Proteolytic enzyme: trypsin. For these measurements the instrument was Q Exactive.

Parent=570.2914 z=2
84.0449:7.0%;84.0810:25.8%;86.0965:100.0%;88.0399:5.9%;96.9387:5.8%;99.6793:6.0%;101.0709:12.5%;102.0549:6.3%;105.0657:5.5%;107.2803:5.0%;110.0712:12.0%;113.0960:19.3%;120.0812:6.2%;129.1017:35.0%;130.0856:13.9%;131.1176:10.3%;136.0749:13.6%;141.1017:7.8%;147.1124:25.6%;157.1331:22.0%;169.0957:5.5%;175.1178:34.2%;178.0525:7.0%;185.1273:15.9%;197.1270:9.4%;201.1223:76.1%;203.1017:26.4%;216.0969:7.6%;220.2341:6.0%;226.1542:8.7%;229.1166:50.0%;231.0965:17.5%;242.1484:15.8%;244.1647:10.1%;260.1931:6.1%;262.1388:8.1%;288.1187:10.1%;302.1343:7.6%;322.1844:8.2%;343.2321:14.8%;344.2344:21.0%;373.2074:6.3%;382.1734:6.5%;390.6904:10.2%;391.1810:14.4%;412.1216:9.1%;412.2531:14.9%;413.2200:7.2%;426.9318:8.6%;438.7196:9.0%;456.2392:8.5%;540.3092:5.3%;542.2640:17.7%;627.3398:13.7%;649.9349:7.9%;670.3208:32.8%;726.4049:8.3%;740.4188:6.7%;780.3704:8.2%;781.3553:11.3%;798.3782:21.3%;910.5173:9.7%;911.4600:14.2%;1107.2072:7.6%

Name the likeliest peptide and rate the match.
DLLQQETHR, probability 99%

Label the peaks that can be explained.
175.12 y(1)+ +R
413.22 y(3)+ +TH
542.26 y(4)+ +E
670.32 y(5)+ +Q
798.38 y(6)+ +Q
911.46 y(7)+ +L
456.24 y(7)++
229.12 b(2)+ +DL
780.37 y(6)-H2O+
781.36 y(6)-NH3+
390.69 y(6)-H2O++
391.18 y(6)-NH3++
88.04 a(1)+
201.12 a(2)+
203.10 int ET-CO
231.10 int ET
242.15 int LQ
84.04 imm(E-H2O)
86.10 imm(L/I)
101.07 imm(Q)
102.05 imm(E)
110.07 imm(H)

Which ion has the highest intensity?
m/z 86.0965 = imm(L/I); the immonium ion of leucine or isoleucine.

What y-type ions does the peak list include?
y1, y3, y4, y5, y6 and y7.

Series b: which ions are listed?
b2.

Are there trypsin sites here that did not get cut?
Missed sites: 0.